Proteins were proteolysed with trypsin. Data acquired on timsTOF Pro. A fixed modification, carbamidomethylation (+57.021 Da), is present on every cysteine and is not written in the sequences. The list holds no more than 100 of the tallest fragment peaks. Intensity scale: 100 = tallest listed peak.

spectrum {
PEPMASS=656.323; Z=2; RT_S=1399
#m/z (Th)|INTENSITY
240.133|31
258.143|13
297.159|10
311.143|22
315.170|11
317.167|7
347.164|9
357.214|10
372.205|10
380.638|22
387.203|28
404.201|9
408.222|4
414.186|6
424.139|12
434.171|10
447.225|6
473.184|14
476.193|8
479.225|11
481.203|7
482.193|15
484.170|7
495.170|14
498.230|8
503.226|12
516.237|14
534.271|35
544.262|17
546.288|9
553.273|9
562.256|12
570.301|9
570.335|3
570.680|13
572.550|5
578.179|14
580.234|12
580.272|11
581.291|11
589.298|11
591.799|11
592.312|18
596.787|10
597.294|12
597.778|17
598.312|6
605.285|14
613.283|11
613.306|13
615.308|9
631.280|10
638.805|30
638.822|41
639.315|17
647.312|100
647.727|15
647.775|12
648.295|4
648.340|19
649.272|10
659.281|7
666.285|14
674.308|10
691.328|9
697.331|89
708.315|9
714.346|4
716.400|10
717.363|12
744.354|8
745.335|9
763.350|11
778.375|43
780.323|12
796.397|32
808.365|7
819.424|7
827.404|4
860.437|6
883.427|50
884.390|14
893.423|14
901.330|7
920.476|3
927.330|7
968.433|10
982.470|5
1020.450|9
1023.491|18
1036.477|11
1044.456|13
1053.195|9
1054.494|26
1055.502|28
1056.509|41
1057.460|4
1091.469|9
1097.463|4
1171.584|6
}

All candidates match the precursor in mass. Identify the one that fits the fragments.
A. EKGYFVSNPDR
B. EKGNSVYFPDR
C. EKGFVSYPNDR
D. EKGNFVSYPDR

Candidate B, EKGNSVYFPDR. Matched b and y ions: 5 for A, 12 for B, 5 for C and 6 for D.

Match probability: 99%
Matched peaks:
| m/z | ion |
|---|---|
| 240.133 | b2-H2O |
| 258.143 | b2 |
| 297.159 | b3-H2O |
| 315.170 | b3 |
| 387.203 | y3 |
| 498.230 | b5-H2O |
| 516.237 | b5 |
| 534.271 | y4 |
| 591.799 | y10++ |
| 597.294 | b6-H2O |
| 615.308 | b6 |
| 647.312 | precursor-H2O++ |
| 697.331 | y5 |
| 778.375 | b7 |
| 796.397 | y6 |
| 883.427 | y7 |
| 1036.477 | y9-H2O |
| 1054.494 | y9 |
| 1055.502 | y9 M+1 |